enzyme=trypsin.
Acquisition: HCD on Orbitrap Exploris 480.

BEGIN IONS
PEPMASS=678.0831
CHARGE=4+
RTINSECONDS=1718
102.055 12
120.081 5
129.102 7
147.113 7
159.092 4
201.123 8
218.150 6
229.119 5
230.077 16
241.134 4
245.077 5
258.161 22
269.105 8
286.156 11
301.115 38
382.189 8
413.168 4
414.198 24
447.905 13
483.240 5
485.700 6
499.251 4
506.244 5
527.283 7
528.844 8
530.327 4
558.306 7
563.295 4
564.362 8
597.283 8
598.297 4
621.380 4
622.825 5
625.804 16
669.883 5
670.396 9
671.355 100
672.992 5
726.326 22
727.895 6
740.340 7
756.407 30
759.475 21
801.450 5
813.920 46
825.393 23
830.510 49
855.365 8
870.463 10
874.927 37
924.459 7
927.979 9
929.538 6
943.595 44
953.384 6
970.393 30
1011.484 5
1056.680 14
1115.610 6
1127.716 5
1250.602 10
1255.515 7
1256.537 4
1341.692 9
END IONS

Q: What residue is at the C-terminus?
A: The residue is lysine (K).

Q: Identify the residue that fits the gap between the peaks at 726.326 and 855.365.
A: That is a gap of 129.039, so it matches glutamate (E) (residue mass 129.043).

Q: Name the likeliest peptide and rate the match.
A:
- MHLTNEEDLDGLPEGEKEAAAQLAK, probability 99%

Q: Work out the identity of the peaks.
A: 102.055 [imm E] | 129.102 [y1-H2O] | 147.113 [y1] | 201.123 [y2-NH3] | 218.150 [y2] | 229.119 [internal DL] | 245.077 [internal ED] | 269.105 [b2] | 382.189 [b3] | 413.168 [internal PEGE] | 447.905 [y13^3+] | 483.240 [b4] | 485.700 [b8^2+] | 530.327 [y5] | 558.306 [y11^2+] | 597.283 [b5] | 622.825 [y12^2+] | 671.355 [y13^2+] | 726.326 [b6] | 727.895 [y14^2+] | 756.407 [y15^2+] | 801.450 [y8] | 813.920 [y16^2+] | 855.365 [b7] | 870.463 [y17^2+] | 927.979 [y18^2+] | 929.538 [y9] | 970.393 [b8] | 1115.610 [y11] | 1255.515 [b11] | 1341.692 [y13]
Looks chimeric with: DNALLASGLLNKK (2+, m/z 678.90): 230.077 [b2] | 301.115 [b3] | 414.198 [b4] | 527.283 [b5] | 759.475 [y7] | 830.510 [y8] | 943.595 [y9] | 1056.680 [y10] | 1127.716 [y11]